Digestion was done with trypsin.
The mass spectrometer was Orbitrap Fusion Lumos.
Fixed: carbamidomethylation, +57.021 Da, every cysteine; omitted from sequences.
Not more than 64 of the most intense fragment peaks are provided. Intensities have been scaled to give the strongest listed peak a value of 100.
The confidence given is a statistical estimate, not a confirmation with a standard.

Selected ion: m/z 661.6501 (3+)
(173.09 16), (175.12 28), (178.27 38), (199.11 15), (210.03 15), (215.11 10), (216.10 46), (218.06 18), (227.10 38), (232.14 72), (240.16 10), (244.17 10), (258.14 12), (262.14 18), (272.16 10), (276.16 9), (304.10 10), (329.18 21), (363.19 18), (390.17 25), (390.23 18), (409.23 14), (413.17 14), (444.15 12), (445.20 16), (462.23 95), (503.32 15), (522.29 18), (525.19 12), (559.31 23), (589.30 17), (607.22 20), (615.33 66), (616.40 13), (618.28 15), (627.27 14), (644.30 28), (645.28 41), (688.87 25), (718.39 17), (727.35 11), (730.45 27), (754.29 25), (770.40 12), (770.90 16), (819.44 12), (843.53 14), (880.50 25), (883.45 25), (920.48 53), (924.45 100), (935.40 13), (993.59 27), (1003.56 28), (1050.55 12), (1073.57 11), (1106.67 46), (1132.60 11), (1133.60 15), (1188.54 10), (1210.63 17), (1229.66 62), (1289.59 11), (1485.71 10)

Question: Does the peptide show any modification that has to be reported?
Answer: No reportable modification.

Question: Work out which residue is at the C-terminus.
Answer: The residue is lysine (K).

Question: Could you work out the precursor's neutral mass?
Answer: 1981.928 Da, the result of (m/z minus 1.00728) times 3.

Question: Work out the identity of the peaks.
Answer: 262.14 y(2) +DK | 390.23 y(3) +K | 503.32 y(4) +I | 616.40 y(5) +L | 730.45 y(6) +N | 843.53 y(7) +L | 1003.56 y(8) +C | 1132.60 y(9) +E | 1229.66 y(10) +P | 615.33 y(10)++ | 688.87 y(11)++ +F | 770.40 y(12)++ +Y | 883.45 y(14)++ +PE | 589.30 y(14)+++ | 218.06 b(2) +CG | 444.15 b(4) +PE | 607.22 b(5) +Y | 754.29 b(6) +F | 390.17 internal PEY | 727.35 internal PECLNL | 770.90 y(12)++ 13C | 1133.60 y(9) 13C

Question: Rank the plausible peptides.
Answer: CGPEYFPECLNLIKDK
Est. probability: 99%
Next best: n/a